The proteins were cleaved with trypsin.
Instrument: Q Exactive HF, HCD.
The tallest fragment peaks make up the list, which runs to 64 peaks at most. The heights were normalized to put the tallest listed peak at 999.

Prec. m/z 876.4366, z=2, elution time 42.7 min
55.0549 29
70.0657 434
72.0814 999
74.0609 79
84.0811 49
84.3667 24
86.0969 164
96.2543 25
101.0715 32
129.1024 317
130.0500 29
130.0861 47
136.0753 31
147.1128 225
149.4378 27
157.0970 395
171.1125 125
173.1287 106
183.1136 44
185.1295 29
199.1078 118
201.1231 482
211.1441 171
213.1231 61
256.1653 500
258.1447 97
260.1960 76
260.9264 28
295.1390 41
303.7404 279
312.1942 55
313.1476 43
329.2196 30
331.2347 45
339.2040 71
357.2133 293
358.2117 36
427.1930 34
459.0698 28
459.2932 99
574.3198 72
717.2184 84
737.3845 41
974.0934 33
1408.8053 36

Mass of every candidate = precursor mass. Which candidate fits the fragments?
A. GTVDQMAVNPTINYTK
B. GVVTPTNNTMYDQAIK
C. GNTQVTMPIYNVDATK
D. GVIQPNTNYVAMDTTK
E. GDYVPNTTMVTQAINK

(B)

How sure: high, 99%
Explained peaks: 70.07 (Imm-P), 72.08 (Imm-V), 74.06 (Imm-T), 84.08 (Imm-K-NH3), 86.10 (Imm-L/I), 101.07 (Imm-Q), 129.10 (a2), 130.09 (y1-NH3), 136.08 (Imm-Y), 147.11 (y1), 157.10 (b2), 171.11 (internal TP-CO), 173.13 (internal VT-CO), 183.11 (internal VT-H2O), 185.13 (internal AI), 199.11 (internal TP), 201.12 (internal VT), 256.17 (b3), 260.20 (y2), 329.22 (a4), 331.23 (y3), 339.20 (b4-H2O), 357.21 (b4), 427.19 (internal PTNN), 459.29 (y4), 574.32 (y5), 737.38 (y6)